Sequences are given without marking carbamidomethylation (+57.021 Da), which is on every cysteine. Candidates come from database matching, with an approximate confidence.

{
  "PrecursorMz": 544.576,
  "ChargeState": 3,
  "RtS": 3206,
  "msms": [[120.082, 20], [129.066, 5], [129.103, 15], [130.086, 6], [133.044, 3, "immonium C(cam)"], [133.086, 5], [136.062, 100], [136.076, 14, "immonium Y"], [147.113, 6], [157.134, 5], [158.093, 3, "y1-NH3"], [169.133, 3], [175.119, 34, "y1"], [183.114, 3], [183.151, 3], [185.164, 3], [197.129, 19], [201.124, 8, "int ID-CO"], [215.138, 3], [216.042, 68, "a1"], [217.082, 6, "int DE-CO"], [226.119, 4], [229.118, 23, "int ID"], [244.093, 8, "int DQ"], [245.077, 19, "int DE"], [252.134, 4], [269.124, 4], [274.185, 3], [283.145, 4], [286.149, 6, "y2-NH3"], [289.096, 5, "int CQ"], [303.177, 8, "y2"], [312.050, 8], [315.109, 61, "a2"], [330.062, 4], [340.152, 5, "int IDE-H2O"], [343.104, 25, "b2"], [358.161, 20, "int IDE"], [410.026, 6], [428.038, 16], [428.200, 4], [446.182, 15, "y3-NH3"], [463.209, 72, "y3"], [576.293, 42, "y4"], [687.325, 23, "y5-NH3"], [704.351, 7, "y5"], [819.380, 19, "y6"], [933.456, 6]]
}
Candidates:
1. Y(+79.97)VIDELDQICQR | 0.98
Molecular formula: C66H107N18O26PS
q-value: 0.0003
Species: Klebsiella pneumoniae

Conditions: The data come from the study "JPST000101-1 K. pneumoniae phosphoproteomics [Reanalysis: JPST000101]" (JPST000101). Sample origin: Klebsiella pneumoniae. Peptides were produced with trypsin as the protease. The peptides were measured on TripleTOF 5600.